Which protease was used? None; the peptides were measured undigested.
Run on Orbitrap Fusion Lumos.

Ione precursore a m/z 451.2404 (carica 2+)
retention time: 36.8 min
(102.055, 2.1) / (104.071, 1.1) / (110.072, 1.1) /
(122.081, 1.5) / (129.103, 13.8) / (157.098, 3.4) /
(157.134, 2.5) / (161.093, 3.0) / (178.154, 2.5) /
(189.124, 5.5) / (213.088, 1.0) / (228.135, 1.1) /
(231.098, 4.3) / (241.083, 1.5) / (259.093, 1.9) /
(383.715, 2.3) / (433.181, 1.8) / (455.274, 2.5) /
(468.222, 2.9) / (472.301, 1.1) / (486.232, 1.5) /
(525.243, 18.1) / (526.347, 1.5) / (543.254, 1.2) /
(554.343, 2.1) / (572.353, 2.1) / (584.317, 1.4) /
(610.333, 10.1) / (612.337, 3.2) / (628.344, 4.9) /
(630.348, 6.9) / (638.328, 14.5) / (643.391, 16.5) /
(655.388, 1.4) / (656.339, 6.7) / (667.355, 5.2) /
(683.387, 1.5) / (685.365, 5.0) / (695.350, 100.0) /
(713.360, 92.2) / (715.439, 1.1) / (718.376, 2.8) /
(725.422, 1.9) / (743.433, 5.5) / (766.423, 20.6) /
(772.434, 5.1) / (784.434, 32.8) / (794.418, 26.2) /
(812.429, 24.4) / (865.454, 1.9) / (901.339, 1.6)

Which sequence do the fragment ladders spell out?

Neutral precursor mass: 900.466 Da, from m/z 451.2404 at charge 2+.

y series, reading in from the C-terminus, initial value water plus a proton (19.018):
y2 189.124: +170.106 = a gap (could be A + V, or G + L/I, in either order)
y? 572.353: +383.229 = an unread stretch
y? 643.391: +71.038 = A
y? 772.434: +129.043 = E
Spacing between the final y ion and MH+: 129.04 = E

b ions read from the N-terminal end; the starting point is a proton (1.007):
b2 259.093: +258.086 = a mass that would fit E + E
b4 486.232: +227.139 = a gap (could be A + R, or L/I + N, or Q + V, in either order)
b5 543.254: +57.022 = G
b6 656.339: +113.085 = L/I
b7 713.360: +57.021 = G
b8 812.429: +99.069 = V
Remainder from the last b ion to MH+ minus water: 71.03 = A

Joining the ladders at b 486.232 and y 572.353: 156.10 = R

So the match is EEARGLGVA, and its mass works out to 900.466 Da. The mass differences alone cannot distinguish L from I.

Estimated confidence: 99%
Peak identities: 102.055 (a1) | 129.103 (internal GV-CO) | 157.098 (internal GV) | 189.124 (y2) | 228.135 (y3-H2O) | 231.098 (a2) | 241.083 (b2-H2O) | 259.093 (b2) | 468.222 (b4-H2O) | 486.232 (b4) | 525.243 (b5-H2O) | 543.254 (b5) | 572.353 (y6) | 628.344 (a6) | 638.328 (b6-H2O) | 643.391 (y7) | 656.339 (b6) | 685.365 (a7) | 695.350 (b7-H2O) | 713.360 (b7) | 772.434 (y8) | 784.434 (a8) | 794.418 (b8-H2O) | 812.429 (b8)